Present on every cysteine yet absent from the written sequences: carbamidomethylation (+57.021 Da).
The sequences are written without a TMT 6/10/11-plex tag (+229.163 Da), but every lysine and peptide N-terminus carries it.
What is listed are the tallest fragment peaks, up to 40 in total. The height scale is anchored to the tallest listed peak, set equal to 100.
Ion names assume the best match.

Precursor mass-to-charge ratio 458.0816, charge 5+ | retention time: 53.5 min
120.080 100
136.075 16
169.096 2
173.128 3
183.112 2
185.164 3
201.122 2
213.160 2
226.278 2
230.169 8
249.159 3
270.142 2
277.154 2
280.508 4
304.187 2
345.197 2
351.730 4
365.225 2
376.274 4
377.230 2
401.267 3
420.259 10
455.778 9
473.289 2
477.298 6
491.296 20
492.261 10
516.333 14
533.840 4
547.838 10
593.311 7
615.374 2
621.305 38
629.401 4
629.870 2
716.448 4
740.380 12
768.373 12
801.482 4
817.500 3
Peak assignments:
136.08 → imm(Y)
230.17 → tag ion
280.51 → b3^3
304.19 → b4^3
376.27 → y1
420.26 → b3^2
455.78 → b4^2
491.30 → b5^2
516.33 → y3
547.84 → b6^2
716.45 → y5
817.50 → y6
Top hit: HKDAAIYLVTSLAS[Dehydrated]K (prob. 85%)
Monoisotopic mass: 2285.3716 Da
Precursor mass error: +0.0 ppm
Explained intensity: 30%
Cleavages seen: 8 of 14
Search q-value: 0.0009
Neutral mass: 2285.372 Da
Residues the ladder does not order: H1-D3, Y7-V9, S11-L12, A13-S14

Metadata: The sample was obtained from Homo sapiens. Sample conditions: strain: SaOS-2; material: osteosarcoma cells; tmt mix: MST4 overexpression and empty vector control, three replicates each. The protease here was trypsin. Spectra from Orbitrap Fusion, fragmentation method HCD.